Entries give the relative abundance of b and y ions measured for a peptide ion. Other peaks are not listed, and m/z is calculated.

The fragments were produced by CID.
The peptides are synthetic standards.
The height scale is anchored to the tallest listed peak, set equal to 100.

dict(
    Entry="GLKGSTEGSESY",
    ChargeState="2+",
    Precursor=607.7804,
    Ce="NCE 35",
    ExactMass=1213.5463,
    mass_to_charge=[171.1128,182.0812,269.1132,299.2078,337.1794,356.2292,365.6901,398.1558,409.2061,443.2613,473.7274,485.1878,517.2435,522.7277,542.2093,544.3090,579.2697,671.2519,673.3515,730.3730,772.2996,817.4050,859.3316,916.3530,946.4476,1033.4796,1044.4480],
    I=[1,15,57,6,1,6,1,7,1,23,8,11,63,6,30,21,2,18,54,15,20,27,4,43,100,53,21],
    label=["b2","y1","y2","b3","b7^2","b4","b8^2","y3","b9^2","b5","b10^2","y4","b11^2","y10^2","y5","b6","y11^2","y6","b7","b8","y7","b9","y8","y9","b10","b11","y10"]
)

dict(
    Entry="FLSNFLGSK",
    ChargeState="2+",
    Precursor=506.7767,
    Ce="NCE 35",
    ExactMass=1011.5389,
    mass_to_charge=[147.1128,234.1448,261.1598,276.1630,291.1663,333.1845,348.1918,376.7005,404.2504,433.2425,462.2347,551.3188,609.3031,665.3617,722.3872,752.3937,779.4086,865.4778,866.4407],
    I=[1,3,21,1,5,1,3,1,3,3,2,5,1,7,1,100,1,4,2],
    label=["y1","y2","b2","y5^2","y3","y6^2","b3","y7^2","y4","y8^2","b4","y5","b5","y6","b6","y7","b7","y8","b8"]
)

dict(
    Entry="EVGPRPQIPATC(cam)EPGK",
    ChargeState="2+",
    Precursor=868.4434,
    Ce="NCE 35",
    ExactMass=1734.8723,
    mass_to_charge=[286.1397,301.1870,383.1925,430.2025,430.2296,439.2481,487.7745,523.2931,539.2936,550.7739,590.2603,599.3002,636.3464,653.8323,677.3508,691.3079,718.3536,725.8772,754.3879,762.3451,764.4050,766.8799,795.3907,859.3978,877.4890,972.4819,974.5418,1045.5789,1100.5405,1146.6266,1197.5933,1306.6572,1353.6943,1435.6998,1450.7471,1507.7686,1532.7526,1589.7740,1606.8370],
    I=[1,22,1,2,2,1,1,1,3,1,5,1,1,1,1,6,3,3,11,5,4,1,3,100,20,2,1,8,1,7,6,6,1,53,1,1,1,2,1],
    label=["b3","y3","b4","y8^2","y4","b8^2","b9^2","b10^2","b5","y10^2","y5","y11^2","b6","b12^2","y12^2","y6","b13^2","y13^2","y14^2","y7","b7","b14^2","b15^2","y8","b8","y9","b9","b10","y10","b11","y11","b12","y12","b13","y13","y14","b14","b15","y15"]
)

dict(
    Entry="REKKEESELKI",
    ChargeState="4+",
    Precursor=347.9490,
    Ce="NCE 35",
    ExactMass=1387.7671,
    mass_to_charge=[132.1019,143.5791,181.4518,187.1441,207.6266,224.4660,260.1969,267.4802,271.6741,286.1510,295.1814,296.4909,325.8501,336.1954,339.5051,368.5484,373.2809,377.1998,400.7167,411.5626,414.2459,419.8981,424.2240,444.2327,488.2715,502.3235,508.7540,542.3409,552.3190,565.2960,589.3555,671.3835,718.3981],
    I=[4,1,1,2,1,1,14,4,3,10,4,12,1,21,100,7,33,2,12,1,14,74,1,11,1,7,13,2,1,16,2,1,1],
    label=["y1","b2^2","b4^3","y3^2","b3^2","b5^3","y2","b6^3","b4^2","b2","y5^2","b7^3","y8^3","b5^2","b8^3","y9^3","y3","b9^3","b6^2","y10^3","b3","b10^3","y7^2","b7^2","y8^2","y4","b8^2","b4","y9^2","b9^2","y5","b5","y6"]
)

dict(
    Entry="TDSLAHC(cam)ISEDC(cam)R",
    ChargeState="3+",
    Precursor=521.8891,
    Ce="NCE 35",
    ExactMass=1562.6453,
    mass_to_charge=[168.0784,175.1190,217.0819,225.5919,290.1132,304.1139,313.1506,333.6292,335.1496,390.1713,393.1660,417.1980,450.1765,470.1866,488.2351,493.2240,538.7160,557.7453,574.2346,579.2191,615.2588,625.2940,630.7766,666.2512,674.2927,695.2741,731.8061,779.3352,785.3246,898.4088,939.3659,985.4407,1076.4248,1114.4834,1147.4619],
    I=[1,1,17,1,1,3,1,5,16,2,1,2,21,4,1,6,8,2,21,12,9,1,14,37,100,1,11,2,1,3,1,1,1,1,1],
    label=["y2^2","y1","b2","y3^2","y4^2","b3","b6^2","y5^2","y2","y6^2","b7^2","b4","y3","y7^2","b5","b9^2","y8^2","b10^2","y9^2","y4","b11^2","b6","y10^2","y5","y11^2","b12^2","y12^2","y6","b7","b8","y7","b9","y8","b10","y9"]
)

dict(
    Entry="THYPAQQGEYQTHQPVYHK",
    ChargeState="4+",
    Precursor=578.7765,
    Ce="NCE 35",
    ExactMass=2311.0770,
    mass_to_charge=[182.7727,215.1236,224.1212,239.1139,250.1186,257.8098,284.1717,285.6372,322.1818,337.1786,349.6665,379.8648,386.2110,402.1772,413.6957,434.2193,442.2065,447.2350,454.7405,477.2335,496.2406,499.2299,505.2643,506.7278,514.5638,538.9268,546.3035,557.2500,569.2936,570.2671,588.2595,589.6009,605.2921,637.6430,643.3562,650.8253,676.9781,691.9974,698.3256,702.8126,715.3466,722.6644,737.6837,743.8573,771.3420,771.4148,807.8866,826.3842,835.3713,871.9159,883.4057,908.4737,933.4319,1009.5214,1012.4483,1037.4926,1175.5116],
    I=[1,1,1,3,2,1,1,4,1,1,24,1,2,8,14,3,7,2,1,3,6,6,5,11,3,15,6,7,15,76,2,1,1,4,3,30,1,7,11,3,16,1,1,100,3,3,44,2,1,1,1,1,1,1,1,1,1],
    label=["y4^3","y5^3","y3^2","b2","b4^2","y6^3","y2","b5^2","y5^2","y8^3","b6^2","y9^3","y6^2","b3","b7^2","y10^3","b8^2","y3","y7^2","y11^3","y12^3","b4","y8^2","b9^2","b13^3","y13^3","y4","b14^3","y9^2","b5","b10^2","b15^3","y15^3","y16^3","y5","y10^2","b17^3","y17^3","b6","b12^2","y11^2","b18^3","y18^3","y12^2","b13^2","y6","y13^2","b7","b14^2","y14^2","b8","y7","b16^2","y8","b9","y17^2","b10"]
)

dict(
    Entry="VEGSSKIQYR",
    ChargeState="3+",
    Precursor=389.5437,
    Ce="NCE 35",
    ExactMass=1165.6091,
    mass_to_charge=[169.5948,175.1190,229.1183,286.1397,290.1661,294.6530,338.1823,351.1951,354.2136,373.1718,397.7296,415.2243,441.2456,460.2038,466.2408,469.7563,496.7560,534.2776,579.3250,588.2988,701.3828,707.4199,794.4519,829.4414],
    I=[1,1,15,1,1,1,1,1,1,1,1,1,2,1,1,100,1,23,1,1,1,1,1,1],
    label=["y2^2","y1","b2","b3","y4^2","b6^2","y2","b7^2","y5^2","b4","y6^2","b8^2","y7^2","b5","y3","y8^2","b9^2","y9^2","y4","b6","b7","y5","y6","b8"]
)

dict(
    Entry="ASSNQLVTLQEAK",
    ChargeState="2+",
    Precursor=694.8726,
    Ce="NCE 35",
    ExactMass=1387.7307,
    mass_to_charge=[218.1499,246.1084,347.1925,360.1514,451.2713,475.2511,488.2100,515.3006,572.3220,588.3351,601.2940,615.8381,659.3541,689.3828,700.3624,788.4512,801.4101,901.5353,914.4942,1029.5939,1042.5527,1143.6368,1171.5953,1230.6688,1242.6324],
    I=[4,1,18,3,1,42,15,3,6,31,24,18,3,67,2,100,8,61,18,16,13,5,9,3,11],
    label=["y2","b3","y3","b4","y8^2","y4","b5","y9^2","y10^2","y5","b6","y11^2","y12^2","y6","b7","y7","b8","y8","b9","y9","b10","y10","b11","y11","b12"]
)